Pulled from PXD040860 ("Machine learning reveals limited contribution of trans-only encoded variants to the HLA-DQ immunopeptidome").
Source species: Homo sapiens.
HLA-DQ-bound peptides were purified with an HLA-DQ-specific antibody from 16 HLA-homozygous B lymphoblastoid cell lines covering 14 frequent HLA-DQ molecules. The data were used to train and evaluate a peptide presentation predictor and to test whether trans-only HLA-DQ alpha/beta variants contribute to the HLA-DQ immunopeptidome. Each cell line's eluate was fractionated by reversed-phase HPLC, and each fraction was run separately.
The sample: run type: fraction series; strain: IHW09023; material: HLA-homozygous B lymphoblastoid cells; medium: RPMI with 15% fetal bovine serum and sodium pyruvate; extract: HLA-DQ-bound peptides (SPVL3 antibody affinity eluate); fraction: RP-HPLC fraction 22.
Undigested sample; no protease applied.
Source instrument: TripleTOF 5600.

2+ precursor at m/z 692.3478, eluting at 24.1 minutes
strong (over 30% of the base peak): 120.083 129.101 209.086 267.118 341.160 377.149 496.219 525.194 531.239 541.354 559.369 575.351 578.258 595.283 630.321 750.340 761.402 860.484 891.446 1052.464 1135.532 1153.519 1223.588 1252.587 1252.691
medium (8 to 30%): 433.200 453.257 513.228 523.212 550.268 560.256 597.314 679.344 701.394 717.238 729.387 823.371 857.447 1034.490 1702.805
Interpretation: FDNFVADKDTVL - 99%
Modified residues: none | Formula: C63H94N14O21 | Monoisotopic mass: 1382.6718 Da | Share of listed intensity explained: 38% | Cleavages seen: 7 of 11 | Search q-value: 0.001 | Precursor neutral mass: 1382.681 Da | Residues whose order the peaks leave open: F1-N3, A6-D7, K8-D9
Annotation: 120.08: immonium F, 377.15: b3, 575.35: y5, 761.40: y7, 860.48: y8, 1034.49: b9-H2O, 1052.46: b9, 1135.53: b10-H2O, 1153.52: b10, 1252.59: b11